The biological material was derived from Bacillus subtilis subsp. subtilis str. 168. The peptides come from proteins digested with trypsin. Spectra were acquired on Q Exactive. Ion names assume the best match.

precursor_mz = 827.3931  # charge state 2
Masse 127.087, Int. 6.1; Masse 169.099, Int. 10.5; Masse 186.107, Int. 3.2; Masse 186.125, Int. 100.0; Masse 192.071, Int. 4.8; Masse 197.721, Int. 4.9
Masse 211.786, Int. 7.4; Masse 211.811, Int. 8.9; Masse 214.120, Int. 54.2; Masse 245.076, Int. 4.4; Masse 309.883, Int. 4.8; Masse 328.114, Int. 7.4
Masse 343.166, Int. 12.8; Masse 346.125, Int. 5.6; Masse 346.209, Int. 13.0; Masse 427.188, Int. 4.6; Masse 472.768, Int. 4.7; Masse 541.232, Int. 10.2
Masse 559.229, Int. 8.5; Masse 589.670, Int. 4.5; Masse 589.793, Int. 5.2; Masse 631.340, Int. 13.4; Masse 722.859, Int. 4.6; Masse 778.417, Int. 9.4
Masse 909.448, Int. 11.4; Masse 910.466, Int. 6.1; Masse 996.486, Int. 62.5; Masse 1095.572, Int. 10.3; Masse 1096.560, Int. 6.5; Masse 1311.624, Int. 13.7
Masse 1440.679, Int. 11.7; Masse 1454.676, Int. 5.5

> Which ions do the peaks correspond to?
a2 (186.13); b2 (214.12); internal-ED (245.08); internal-EDT-18 (328.11); b3 (343.17); internal-EDT (346.13); y4 (346.21); b5-18 (541.23); b5 (559.23); y12-18^2+ (589.79); y7 (631.34); y8 (778.42); y9 (909.45); y10 (996.49); y11 (1095.57); y13 (1311.62); y14 (1440.68)

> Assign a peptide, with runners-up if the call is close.
NVEDTVSMFGDIAGAK (prob. 0.99)

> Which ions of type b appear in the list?
b2, b3 and b5.